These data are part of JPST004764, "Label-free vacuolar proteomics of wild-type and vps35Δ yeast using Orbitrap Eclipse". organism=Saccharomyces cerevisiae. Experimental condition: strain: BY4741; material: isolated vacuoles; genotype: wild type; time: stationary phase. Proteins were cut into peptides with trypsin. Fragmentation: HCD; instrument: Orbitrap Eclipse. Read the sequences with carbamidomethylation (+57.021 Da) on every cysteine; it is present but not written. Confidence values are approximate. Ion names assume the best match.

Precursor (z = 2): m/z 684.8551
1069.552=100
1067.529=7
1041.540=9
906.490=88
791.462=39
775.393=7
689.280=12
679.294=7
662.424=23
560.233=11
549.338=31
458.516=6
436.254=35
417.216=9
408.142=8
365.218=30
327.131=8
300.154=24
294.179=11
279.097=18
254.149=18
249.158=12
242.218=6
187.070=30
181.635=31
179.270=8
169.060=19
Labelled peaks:
169.060	b2-H2O
187.070	b2
279.097	YD internal
294.179	y2
300.154	b3
365.218	y3
408.142	YDE internal
436.254	y4
549.338	y5
560.233	b5-H2O
662.424	y6
689.280	b6-H2O
791.462	y7
906.490	y8
1069.552	y9
Interpretation: EGIYDELLAAFK
Confidence: 99%
Monoisotopic mass: 1367.6973 Da | Precursor error: -1.2 ppm | Explained intensity: 79% | Backbone bonds with an ion: 9 of 11 | From protein: Magnesium-activated aldehyde dehydrogenase, cytosolic (ALD6, P54115) | Residues: 316-327 | Taxon: Saccharomyces cerevisiae | Neutral mass: 1367.696 Da | Order not shown by the fragments: E1-G2, F11-K12